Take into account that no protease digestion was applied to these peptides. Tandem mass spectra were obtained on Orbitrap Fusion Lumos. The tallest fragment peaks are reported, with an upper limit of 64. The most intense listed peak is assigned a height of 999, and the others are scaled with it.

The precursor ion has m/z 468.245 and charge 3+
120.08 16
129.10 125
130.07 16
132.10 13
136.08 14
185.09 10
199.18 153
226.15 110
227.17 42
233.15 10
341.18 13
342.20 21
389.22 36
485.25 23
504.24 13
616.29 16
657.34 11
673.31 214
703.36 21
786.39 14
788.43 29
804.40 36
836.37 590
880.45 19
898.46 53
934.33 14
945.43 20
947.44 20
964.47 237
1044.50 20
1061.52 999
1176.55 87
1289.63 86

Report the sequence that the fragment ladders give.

With m/z 468.245 and charge 3+, the precursor has a neutral mass of 1401.713 Da.

y ions, from the C-terminus, starting at water plus a proton (19.018):
y ion 485.25: +466.23 = a stretch of undetermined residues
y ion 616.29: +131.04 = M
y ion 673.31: +57.02 = G
y ion 836.37: +163.06 = Y
y ion 964.47: +128.10 = K
y ion 1061.52: +97.05 = P
y ion 1176.55: +115.03 = D
y ion 1289.63: +113.08 = L/I
From the last y ion to the intact peptide (MH+): 113.09 = L/I

For the b series, read from the N-terminus and start from a proton (1.007):
b2 227.17: +226.16 = maybe L/I + L/I
b3 342.20: +115.03 = D

That gives LLDPKYGM{466.23}; these steps do not settle the rest. I and L are not distinguished.

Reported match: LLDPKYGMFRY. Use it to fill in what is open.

466.23 Da is FRY, whose residues add up to 466.233.
Calculated mass 1401.711 Da; observed 1401.713 Da.

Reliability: secure
Peaks accounted for: imm F 120.08 | imm Y 136.08 | a2 199.18 | internal-PK 226.15 | b2 227.17 | internal-DPK 341.18 | b3 342.20 | internal-PKY 389.22 | y3 485.25 | internal-DPKY 504.24 | y4 616.29 | y5 673.31 | y6 836.37 | y7-NH3 947.44 | y7 964.47 | y8-NH3 1044.50 | y8 1061.52 | y9 1176.55 | y10 1289.63